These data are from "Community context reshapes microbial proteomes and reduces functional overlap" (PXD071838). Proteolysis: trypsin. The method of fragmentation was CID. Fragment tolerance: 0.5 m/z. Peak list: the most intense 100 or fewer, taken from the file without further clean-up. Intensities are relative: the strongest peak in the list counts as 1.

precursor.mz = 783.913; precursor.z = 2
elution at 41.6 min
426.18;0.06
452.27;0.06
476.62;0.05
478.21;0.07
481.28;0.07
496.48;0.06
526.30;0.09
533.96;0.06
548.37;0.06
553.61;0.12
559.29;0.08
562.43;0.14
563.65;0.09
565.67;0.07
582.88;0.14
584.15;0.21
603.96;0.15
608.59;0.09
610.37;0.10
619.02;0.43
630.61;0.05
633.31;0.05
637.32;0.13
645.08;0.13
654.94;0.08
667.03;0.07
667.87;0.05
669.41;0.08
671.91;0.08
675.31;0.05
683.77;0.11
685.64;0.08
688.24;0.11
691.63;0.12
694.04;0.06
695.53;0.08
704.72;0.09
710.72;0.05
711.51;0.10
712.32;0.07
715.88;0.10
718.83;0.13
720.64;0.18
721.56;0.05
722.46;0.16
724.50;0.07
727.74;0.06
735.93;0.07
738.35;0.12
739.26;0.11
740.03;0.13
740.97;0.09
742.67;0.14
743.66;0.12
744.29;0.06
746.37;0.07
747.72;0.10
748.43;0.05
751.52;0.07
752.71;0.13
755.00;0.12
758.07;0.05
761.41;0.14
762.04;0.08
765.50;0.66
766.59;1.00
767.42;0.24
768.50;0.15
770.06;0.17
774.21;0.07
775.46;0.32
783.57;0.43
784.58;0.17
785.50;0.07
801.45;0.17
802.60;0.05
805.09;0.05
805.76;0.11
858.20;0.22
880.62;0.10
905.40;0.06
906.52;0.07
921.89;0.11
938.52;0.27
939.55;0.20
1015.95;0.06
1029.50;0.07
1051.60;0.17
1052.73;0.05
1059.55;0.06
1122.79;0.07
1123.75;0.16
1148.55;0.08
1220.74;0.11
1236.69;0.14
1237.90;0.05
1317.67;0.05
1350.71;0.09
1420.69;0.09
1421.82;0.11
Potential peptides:
1) ASTANAIHNAGDLLAK [near certain]
PTMs: none; Elemental formula: C66H111N21O23; Calculated mass: 1565.8162 Da; Share of listed intensity explained: 25%; Precursor neutral mass: 1565.811 Da; Order taken from the database: A1-A4, N5-A6, N9-G11, D12-A15
Fragment matches:
559.29: y5
801.45: y8
938.52: y9
1051.60: y10
526.30: y10^2
1236.69: y12
766.59: b8
1420.69: b15
669.41: y7-18
619.02: y12^2 or b13^2
767.42: b8 M+1
802.60: y8 M+1
939.55: y9 M+1
1052.73: y10 M+1